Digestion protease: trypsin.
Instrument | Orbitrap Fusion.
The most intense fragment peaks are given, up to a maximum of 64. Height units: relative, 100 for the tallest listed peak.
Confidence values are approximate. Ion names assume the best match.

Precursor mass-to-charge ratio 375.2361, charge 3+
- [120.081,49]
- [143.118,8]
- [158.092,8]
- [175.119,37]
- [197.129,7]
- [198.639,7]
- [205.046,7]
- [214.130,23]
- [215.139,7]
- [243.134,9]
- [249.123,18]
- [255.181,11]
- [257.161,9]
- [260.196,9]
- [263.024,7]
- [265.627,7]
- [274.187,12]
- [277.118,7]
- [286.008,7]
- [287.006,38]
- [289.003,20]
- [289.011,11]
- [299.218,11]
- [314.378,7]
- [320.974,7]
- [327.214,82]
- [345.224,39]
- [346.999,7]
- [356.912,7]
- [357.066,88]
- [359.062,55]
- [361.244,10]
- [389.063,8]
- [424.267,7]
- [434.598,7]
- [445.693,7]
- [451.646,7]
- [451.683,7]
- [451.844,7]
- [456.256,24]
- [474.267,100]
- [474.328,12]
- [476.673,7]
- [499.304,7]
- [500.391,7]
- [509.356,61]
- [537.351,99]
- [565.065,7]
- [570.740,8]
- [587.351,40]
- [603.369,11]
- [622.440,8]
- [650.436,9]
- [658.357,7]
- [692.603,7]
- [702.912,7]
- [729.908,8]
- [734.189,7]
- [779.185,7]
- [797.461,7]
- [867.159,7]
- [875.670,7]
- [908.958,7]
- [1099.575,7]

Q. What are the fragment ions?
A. y1-17 at 158.09 | y1 at 175.12 | b2 at 214.13 | internal IE-28 at 215.14 | internal IE at 243.13 | y2-17 at 257.16 | y2 at 274.19 | a3 at 299.22 | b3 at 327.21 | y3 at 345.22 | b4 at 424.27 | y4-18 at 456.26 | y4 at 474.27 | a5 at 509.36 | b5 at 537.35 | y5 at 587.35 | a6 at 622.44 | b6 at 650.44

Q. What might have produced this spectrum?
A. GRLPLIEAVR (high, 99%)

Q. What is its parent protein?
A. Zygote-specific Zys3 like protein (EZY9, A2PZC0), residues 63 to 72.

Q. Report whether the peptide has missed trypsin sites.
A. 1 skipped, after R2.